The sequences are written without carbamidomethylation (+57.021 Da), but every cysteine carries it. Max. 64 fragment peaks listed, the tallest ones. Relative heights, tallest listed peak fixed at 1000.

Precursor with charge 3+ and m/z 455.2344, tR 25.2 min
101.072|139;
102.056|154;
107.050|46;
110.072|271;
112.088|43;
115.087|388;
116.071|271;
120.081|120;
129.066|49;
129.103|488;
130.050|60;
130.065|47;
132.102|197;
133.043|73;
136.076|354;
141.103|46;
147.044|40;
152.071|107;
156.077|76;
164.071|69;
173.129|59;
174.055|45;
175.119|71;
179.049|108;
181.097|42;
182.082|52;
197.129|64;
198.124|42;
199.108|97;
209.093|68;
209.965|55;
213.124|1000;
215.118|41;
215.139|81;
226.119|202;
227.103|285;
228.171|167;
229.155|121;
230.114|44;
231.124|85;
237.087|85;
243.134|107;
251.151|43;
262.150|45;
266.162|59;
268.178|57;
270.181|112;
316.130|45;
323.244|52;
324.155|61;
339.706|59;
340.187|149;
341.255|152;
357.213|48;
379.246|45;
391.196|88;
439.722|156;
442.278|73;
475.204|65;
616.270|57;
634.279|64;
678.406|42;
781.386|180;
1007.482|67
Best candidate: KHLESGEPEPQL
Conf.: 0.99
Precursor mass error: +2.5 ppm | Explained intensity: 22% | Cleavages seen: 6 of 11
Explained peaks: 110.072 [H immonium] | 132.102 [y1+] | 781.386 [b7+] | 439.722 [b8++] | 102.056 [E immonium] | 340.187 [y3-NH3+] | 101.072 [Q immonium] | 243.134 [y2-NH3+] | 391.196 [b7++] | 1007.482 [b9+] | 266.162 [b2+] | 357.213 [y3+] | 379.246 [b3+]

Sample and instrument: Source organism: Macrostomum lignano. The protein sample was treated with Lys-N for digestion. Instrument = Q Exactive; fragmentation = HCD.